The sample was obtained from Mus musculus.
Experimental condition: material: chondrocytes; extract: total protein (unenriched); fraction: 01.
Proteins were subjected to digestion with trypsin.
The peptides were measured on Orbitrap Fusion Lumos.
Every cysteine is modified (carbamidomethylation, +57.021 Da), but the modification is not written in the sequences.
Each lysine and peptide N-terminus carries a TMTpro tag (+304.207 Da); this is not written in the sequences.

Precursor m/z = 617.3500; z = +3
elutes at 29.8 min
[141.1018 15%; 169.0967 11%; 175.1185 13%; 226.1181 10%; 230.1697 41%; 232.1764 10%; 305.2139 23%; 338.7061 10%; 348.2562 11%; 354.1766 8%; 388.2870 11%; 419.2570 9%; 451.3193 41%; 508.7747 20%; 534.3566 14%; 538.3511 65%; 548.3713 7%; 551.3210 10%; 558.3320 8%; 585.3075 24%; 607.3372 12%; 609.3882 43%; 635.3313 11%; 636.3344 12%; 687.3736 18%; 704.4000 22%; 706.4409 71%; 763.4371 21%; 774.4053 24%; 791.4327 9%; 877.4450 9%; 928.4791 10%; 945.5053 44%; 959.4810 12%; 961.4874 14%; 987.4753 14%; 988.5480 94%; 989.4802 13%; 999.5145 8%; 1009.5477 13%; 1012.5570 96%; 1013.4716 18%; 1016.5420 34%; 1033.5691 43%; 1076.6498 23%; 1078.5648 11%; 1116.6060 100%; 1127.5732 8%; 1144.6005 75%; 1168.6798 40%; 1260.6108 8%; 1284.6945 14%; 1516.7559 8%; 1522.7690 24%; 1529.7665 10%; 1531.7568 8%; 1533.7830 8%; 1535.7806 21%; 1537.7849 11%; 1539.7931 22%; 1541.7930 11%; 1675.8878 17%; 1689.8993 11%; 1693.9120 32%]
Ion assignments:
y(1) +K 451.3193
y(2) +S 538.3511
y(3) +A 609.3882
y(4) +P 706.4409
b(3) +RNE 704.4000
b(4) +S 791.4327
b(6) +PG 945.5053
b(7) +A 1016.5420
b(7) 2+ 508.7747
b(8) +Q 1144.6005
b(2)-NH3 558.3320
b(3)-NH3 687.3736
b(4)-NH3 774.4053
b(6)-NH3 928.4791
b(7)-NH3 999.5145
b(8)-NH3 1127.5732
a(4) 763.4371
a(7) 988.5480
a(8) 1116.6060
internal PGA 226.1181
internal PGAQ 354.1766
intact tag 305.2139
Assignment: RNESPGAQPASK (98%)
Bonds covered: 8 of 11; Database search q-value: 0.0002; Protein match: Regulator of G-protein signaling 3 (Rgs3, Q9DC04); Protein positions: 809-820; Taxon: Mus musculus; Measured neutral mass: 1849.028 Da